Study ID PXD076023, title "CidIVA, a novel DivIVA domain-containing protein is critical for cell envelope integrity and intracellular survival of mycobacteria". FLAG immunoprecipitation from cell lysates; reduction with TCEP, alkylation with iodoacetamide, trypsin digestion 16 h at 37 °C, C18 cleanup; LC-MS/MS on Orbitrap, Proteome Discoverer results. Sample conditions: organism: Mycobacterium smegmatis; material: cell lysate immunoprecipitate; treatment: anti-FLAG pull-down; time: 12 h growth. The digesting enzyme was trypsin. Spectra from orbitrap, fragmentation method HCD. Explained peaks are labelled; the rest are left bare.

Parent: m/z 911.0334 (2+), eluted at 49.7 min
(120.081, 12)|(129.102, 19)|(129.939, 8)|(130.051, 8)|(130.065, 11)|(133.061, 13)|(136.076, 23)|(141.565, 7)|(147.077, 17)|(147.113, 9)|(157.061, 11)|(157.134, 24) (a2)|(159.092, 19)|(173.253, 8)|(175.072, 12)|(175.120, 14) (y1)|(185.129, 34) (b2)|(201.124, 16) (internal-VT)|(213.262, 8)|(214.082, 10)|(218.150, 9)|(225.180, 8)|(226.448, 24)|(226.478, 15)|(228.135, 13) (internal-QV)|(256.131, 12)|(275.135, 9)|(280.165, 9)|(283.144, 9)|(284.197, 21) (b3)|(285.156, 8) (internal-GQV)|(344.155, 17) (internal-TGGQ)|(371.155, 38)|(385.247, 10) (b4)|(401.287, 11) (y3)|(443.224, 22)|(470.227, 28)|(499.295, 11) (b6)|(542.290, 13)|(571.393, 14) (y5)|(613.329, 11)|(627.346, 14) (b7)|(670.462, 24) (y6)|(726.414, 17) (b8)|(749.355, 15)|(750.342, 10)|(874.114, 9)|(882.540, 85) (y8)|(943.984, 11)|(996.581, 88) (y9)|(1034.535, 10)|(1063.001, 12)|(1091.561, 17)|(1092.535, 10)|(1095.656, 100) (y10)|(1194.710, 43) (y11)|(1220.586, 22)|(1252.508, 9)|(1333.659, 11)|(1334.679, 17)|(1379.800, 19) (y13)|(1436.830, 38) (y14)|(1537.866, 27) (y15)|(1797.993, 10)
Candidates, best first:
- AIVTGGQVVNPDVGLLLR (0.99)
Calculated mass: 1820.0520 Da; Matched intensity: 53%; Bonds covered: 13 of 17; Observed mass: 1820.052 Da; Peptide ends: one end was not made by the enzyme